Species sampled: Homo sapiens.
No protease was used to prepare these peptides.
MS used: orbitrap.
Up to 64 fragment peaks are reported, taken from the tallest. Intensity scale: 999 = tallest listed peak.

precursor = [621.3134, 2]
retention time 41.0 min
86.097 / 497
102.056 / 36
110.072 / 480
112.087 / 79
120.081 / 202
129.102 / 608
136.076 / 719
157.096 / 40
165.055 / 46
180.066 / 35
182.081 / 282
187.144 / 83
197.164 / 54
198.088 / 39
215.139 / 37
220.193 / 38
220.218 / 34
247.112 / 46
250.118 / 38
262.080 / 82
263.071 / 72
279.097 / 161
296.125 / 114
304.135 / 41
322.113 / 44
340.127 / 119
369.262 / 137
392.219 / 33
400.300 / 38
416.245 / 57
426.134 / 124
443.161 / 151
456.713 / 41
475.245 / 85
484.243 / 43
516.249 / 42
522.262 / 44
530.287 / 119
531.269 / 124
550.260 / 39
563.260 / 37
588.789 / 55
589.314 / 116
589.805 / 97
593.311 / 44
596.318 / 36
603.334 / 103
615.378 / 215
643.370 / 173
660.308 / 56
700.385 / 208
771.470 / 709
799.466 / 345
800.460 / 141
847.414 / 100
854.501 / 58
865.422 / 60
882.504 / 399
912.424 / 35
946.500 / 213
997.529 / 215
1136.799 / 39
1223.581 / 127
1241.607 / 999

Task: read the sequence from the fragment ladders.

The precursor m/z of 621.3134 at charge 2+ translates to a neutral mass of 1240.612 Da.

y ions read from the C-terminal end; the starting point is water plus a proton (19.018):
y1 182.081: +163.063 = Y
y2 296.125: +114.044 = N
y3 443.161: +147.036 = M(+15.99)
Beyond the last y ion, up to the whole peptide (MH+): 798.46 = a gap (residues unknown)

Start at 1.007 (a proton) and follow the b series from the N-terminus:
b? 416.245: +415.238 = a gap (residues unknown)
b? 530.287: +114.042 = N
b? 643.370: +113.083 = L/I
b? 700.385: +57.015 = G
b? 799.466: +99.081 = V
b? 946.500: +147.034 = M(+15.99)
Step from the final b ion to the whole peptide (MH+ - H2O): 277.11 = a gap consistent with N + Y

So far the sequence reads [gap 415.238]NLGVM[Oxidation]NY, with masses in place of the unread parts. Read L as L or I.

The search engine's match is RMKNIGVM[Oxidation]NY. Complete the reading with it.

Gap 415.238 -> RMK (415.237)
The whole peptide comes to 1240.606 Da, against 1240.612 measured.

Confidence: 99%
Peak assignments: 86.097 (L/I immonium), 112.087 (R-NH3 immonium), 136.076 (Y immonium), 182.081 (y1), 279.097 (y2-NH3), 296.125 (y2), 304.135 (int GVM[Oxidation]), 416.245 (b3), 426.134 (y3-NH3), 443.161 (y3), 522.262 (b9-NH3++), 530.287 (b4), 589.314 (prec-CH4SO++), 615.378 (a5), 643.370 (b5), 700.385 (b6), 771.470 (a7), 799.466 (b7), 882.504 (b8-CH4SO), 946.500 (b8), 1241.607 (prec)